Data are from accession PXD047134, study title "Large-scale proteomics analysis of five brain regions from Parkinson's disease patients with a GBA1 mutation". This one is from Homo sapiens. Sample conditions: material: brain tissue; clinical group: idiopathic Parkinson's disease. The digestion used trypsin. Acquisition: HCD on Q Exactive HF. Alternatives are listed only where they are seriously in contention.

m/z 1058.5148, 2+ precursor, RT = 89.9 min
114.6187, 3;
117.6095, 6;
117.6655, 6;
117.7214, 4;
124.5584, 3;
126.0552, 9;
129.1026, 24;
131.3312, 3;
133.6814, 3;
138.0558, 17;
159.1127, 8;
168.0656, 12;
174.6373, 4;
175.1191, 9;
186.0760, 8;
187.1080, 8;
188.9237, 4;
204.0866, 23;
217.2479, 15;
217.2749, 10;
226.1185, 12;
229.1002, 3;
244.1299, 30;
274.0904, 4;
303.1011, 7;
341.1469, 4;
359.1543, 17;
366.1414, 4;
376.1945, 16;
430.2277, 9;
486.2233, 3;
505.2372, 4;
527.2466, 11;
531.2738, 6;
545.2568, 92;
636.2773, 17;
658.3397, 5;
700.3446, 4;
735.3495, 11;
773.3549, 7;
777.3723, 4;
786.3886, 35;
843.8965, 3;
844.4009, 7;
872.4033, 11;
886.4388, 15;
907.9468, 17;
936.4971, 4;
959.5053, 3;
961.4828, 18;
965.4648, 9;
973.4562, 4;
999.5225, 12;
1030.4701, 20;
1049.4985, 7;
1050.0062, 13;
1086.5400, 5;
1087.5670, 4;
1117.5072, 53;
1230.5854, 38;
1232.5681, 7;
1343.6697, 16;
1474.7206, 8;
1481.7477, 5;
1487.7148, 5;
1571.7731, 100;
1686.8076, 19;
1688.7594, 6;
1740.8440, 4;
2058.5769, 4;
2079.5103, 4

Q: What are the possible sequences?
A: SVDKDPMLLSGTHVMEGSGR - 0.99

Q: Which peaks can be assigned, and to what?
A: 1571.7731 [y15], 545.2568 [b5], 1117.5072 [y11], 1230.5854 [y12], 786.3886 [y15^2], 244.1299 [internal DK], 1030.4701 [y10], 1686.8076 [y16], 359.1543 [internal DKD], 907.9468 [y17^2], 636.2773 [y6], 376.1945 [y4], 1343.6697 [y13], 886.4388 [b8], 1050.0062 [prec-NH3^2], 999.5225 [b9], 527.2466 [b5-H2O], 872.4033 [y8], 735.3495 [y7], 430.2277 [b4], 175.1191 [y1], 965.4648 [y18^2], 159.1127 [a2], 187.1080 [b2], 1474.7206 [y14], 1049.4985 [prec-H2O^2], 773.3549 [b7], 1086.5400 [b10], 505.2372 [y5], 1740.8440 [b16], 777.3723 [y15-H2O^2], 973.4562 [y9], 229.1002 [internal PM], 843.8965 [y16^2]

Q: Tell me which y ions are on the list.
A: y1, y4, y5, y6, y7, y8, y9, y10, y11, y12, y13, y14, y15, y16, y17 and y18.

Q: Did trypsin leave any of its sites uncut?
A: missed=1; after K4.